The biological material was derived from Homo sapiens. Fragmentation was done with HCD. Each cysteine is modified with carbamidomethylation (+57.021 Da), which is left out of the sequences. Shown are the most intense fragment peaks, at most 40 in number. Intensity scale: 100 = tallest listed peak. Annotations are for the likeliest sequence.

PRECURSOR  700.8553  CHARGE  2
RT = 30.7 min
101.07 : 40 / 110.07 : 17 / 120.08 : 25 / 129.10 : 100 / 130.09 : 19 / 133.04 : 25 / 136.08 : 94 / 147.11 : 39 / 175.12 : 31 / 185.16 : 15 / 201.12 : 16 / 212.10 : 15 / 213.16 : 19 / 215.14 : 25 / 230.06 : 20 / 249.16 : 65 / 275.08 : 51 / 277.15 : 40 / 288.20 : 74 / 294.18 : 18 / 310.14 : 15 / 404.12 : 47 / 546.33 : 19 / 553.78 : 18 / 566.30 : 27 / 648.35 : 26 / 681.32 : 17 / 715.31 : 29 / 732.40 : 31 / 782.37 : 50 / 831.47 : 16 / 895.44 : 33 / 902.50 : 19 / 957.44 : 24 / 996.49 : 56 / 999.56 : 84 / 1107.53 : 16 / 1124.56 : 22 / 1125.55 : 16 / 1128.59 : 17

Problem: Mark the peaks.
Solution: 175.12: y1 +R; 288.20: y2 +I; 566.30: y4 +YD; 681.32: y5 +D; 782.37: y6 +T; 895.44: y7 +L; 996.49: y8 +T; 1124.56: y9 +Q; 277.15: b2 +LY; 1107.53: y9-NH3; 553.78: y9-H2O++; 249.16: a2; 215.14: internal-TL; 101.07: immonium Q; 136.08: immonium Y

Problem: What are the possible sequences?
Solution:
1) LYQTLTDYDIR [very high, 99%]

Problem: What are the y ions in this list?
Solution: y1, y2, y4, y5, y6, y7, y8 and y9.

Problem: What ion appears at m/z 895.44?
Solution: The peak at m/z 895.44 is assigned to y7, which represents the last 7 residues (LTDYDIR), charge 1+.

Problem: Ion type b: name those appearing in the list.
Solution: b2.